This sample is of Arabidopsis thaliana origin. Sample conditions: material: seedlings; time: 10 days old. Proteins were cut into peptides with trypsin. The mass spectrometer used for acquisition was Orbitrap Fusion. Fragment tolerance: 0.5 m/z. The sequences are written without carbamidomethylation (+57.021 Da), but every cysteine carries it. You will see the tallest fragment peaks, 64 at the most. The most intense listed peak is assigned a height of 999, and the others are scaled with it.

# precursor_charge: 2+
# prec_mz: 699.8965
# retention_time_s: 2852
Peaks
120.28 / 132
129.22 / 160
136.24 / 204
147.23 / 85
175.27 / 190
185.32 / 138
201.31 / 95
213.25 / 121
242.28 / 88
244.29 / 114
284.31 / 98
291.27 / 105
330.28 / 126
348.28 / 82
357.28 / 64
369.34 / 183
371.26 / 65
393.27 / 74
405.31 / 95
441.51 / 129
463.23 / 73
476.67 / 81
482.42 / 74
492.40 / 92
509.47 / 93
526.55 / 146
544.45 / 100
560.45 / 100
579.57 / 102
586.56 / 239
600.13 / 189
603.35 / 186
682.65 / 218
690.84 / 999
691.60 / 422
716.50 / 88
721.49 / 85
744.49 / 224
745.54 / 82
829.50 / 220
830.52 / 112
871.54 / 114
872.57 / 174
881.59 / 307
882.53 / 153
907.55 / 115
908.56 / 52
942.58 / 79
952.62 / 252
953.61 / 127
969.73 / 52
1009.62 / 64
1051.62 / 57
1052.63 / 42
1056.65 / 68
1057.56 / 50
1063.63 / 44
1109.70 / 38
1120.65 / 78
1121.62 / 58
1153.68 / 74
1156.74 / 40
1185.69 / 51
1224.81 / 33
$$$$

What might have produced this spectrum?
ISFVAHSLGGLAAR
Probability: 0.99
Could also be: none close

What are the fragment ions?
120.28 [imm(F)] | 175.27 [y(1)+] | 201.31 [b(2)+] | 330.28 [b(3)-H2O+] | 348.28 [b(3)+] | 441.51 [y(9)++] | 526.55 [y(11)++ or y(6)-H2O+] | 544.45 [y(6)+] | 600.13 [y(12)++] | 690.84 [precursor-H2O++] | 744.49 [y(8)+] | 745.54 [y(8)+ isotope] | 881.59 [y(9)+] | 882.53 [y(9)+ isotope] | 952.62 [y(10)+] | 953.61 [y(10)+ isotope] | 969.73 [b(10)+] | 1051.62 [y(11)+] | 1052.63 [y(11)+ isotope] | 1153.68 [b(12)+] | 1224.81 [b(13)+]

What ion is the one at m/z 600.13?
Peak m/z 600.13 -> y(12)++: the last 12 residues (FVAHSLGGLAAR), charge 2+.

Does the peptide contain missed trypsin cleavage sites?
No missed sites.

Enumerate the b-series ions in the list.
b2, b3, b10, b12 and b13.

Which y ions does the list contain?
y1, y6, y8, y9, y10, y11 and y12.